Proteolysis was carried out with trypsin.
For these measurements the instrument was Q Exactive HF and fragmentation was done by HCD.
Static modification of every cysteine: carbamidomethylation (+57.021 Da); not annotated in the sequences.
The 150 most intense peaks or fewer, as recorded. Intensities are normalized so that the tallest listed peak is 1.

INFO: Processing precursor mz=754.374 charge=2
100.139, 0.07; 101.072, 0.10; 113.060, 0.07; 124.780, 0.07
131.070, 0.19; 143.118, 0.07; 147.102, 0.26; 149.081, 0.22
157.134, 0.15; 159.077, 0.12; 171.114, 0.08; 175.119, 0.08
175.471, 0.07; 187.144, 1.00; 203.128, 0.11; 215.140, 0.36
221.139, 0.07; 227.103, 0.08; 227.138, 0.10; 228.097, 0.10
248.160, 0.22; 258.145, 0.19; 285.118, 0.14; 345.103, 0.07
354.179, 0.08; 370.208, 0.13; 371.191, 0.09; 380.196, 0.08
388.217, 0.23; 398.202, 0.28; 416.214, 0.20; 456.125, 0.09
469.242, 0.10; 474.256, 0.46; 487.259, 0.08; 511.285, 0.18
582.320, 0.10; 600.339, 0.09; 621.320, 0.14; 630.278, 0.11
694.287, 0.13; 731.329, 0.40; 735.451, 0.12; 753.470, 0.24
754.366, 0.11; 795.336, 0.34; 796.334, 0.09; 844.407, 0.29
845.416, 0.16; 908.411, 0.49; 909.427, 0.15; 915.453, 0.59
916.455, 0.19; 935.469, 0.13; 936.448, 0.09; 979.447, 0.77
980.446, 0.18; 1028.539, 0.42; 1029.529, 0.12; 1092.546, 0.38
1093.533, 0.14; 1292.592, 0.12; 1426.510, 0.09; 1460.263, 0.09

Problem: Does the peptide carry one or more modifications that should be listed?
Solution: Yes: oxidation on M13.

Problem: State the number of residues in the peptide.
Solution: The peptide is 14 residues long.

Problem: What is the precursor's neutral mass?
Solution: With 1.00728 as the proton mass, (m/z − 1.00728) × 2 = 1506.733 Da.

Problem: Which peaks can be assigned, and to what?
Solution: y8 = 979.447; y8-CH4SO = 915.453; y7 = 908.411; y9-CH4SO = 1028.539; y6-CH4SO = 731.329; y9 = 1092.546; y6 = 795.336; b5-H2O = 398.202; a5 = 388.217; b5 = 416.214; y8-CH4SO iso1 = 916.455; internal-SGL = 258.145; y8 iso1 = 980.446; b6-H2O = 511.285; b4-H2O = 285.118; y5 = 694.287; b2 = 159.077; b3-H2O = 228.097; b7-H2O = 582.320; b7 = 600.339; y6 iso1 = 796.334; y1 = 175.119

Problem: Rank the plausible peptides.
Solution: GTSGLLALTNEEM[Oxidation]R [very high, 99%]